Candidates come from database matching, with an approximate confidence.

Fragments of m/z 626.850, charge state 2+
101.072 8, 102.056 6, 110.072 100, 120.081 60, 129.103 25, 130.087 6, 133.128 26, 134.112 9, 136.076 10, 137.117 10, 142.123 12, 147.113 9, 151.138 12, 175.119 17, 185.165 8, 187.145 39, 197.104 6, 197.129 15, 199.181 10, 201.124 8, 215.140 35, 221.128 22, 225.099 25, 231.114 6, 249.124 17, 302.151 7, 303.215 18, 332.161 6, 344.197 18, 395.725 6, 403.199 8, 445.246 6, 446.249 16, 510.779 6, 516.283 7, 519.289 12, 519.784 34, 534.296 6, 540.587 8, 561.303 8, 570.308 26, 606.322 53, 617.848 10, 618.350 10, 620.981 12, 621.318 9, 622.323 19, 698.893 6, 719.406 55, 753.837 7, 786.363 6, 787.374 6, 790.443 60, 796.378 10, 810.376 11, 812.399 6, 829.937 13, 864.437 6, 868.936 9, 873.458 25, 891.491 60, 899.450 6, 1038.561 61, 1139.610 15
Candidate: ITFTALSSEKR (99%)
Mods: none | Theoretical neutral mass: 1251.6823 Da | Intensity explained: 61% | Bond coverage: 9 of 10 | Protein: Forkhead box protein K2 (FOXK2, Q01167) | Precursor neutral mass: 1251.685 Da
Peak labels: E immonium at 102.06, F immonium at 120.08, y1 at 175.12, a2 at 187.15, b2-H2O at 197.13, internal LS at 201.12, b2 at 215.14, internal TF-CO at 221.13, internal TF-H2O at 231.11, internal TF at 249.12, y2 at 303.22, b3-H2O at 344.20, y7++ at 395.73, b4-H2O at 445.25, y8++ at 446.25, y9-H2O++ at 510.78, b5-H2O at 516.28, y4 at 519.29, y9++ at 519.78, b5 at 534.30, y10-H2O++ at 561.30, y10++ at 570.31, y5 at 606.32, prec-H2O++ at 617.85, prec-H2O++ iso1 at 618.35, y6 at 719.41, y7 at 790.44, y8 at 891.49, y9 at 1038.56, y10 at 1139.61

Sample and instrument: The sample material stems from Homo sapiens. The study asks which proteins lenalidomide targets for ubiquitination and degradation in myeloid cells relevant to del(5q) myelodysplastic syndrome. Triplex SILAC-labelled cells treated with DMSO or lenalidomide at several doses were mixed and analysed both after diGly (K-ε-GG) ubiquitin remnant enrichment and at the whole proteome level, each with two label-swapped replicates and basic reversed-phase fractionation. Recorded for this sample: extract: whole proteome; method: triplex SILAC (light/medium/heavy), basic reversed-phase fractionation, Q Exactive; silac mix: light DMSO, medium lenalidomide 1 uM, heavy lenalidomide 10 uM; fraction: 12. Proteolytic enzyme: trypsin. Fragmentation by HCD.